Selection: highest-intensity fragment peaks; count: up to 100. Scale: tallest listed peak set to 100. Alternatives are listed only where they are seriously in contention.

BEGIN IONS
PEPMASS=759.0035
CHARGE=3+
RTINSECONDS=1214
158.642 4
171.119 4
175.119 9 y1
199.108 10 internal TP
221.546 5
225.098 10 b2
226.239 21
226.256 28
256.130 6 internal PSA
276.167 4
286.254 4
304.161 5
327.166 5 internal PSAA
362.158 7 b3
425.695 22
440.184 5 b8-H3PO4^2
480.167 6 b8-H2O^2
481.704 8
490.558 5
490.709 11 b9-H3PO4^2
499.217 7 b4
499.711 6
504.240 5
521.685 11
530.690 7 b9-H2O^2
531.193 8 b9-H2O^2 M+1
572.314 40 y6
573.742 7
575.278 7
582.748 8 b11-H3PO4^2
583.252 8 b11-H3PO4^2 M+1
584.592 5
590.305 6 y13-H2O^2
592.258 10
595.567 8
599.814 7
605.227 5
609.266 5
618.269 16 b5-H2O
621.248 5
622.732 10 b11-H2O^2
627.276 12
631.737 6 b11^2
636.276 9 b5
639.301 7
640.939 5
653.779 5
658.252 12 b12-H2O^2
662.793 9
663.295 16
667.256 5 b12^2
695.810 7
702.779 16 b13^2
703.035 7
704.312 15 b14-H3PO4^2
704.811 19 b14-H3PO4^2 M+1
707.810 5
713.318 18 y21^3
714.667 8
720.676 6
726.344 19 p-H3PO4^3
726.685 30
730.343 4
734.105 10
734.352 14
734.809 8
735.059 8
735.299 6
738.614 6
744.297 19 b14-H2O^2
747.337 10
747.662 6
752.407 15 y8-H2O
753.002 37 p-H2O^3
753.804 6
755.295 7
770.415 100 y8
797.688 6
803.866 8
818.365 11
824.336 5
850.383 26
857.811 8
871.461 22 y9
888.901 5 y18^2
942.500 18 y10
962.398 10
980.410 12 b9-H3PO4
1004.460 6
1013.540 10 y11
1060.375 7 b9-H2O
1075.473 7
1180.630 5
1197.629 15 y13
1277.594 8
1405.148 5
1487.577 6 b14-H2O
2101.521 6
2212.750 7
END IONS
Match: HSHHHSS[Phospho]STPSAATPTPTAGAR, probability 0.40; else HSHHHS[Phospho]SSTPSAATPTPTAGAR, probability 0.40; else HSHHHSSS[Phospho]TPSAATPTPTAGAR, probability 0.15
Same sequence; the site is what is uncertain.
Precursor neutral mass: 2273.989 Da

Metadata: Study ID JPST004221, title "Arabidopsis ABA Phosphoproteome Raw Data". Species: Arabidopsis thaliana. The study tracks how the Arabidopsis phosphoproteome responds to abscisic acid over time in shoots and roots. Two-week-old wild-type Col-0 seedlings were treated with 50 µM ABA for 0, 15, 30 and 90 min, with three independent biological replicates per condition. Conditions of this sample: strain: Col-0; genotype: wild type; material: shoot; treatment: abscisic acid (ABA); dose: 50 µM; time: 90 min; extract: phosphopeptide enrichment (HAMMOC). Digestion enzyme: trypsin. Instrument: Q Exactive; fragmentation: HCD.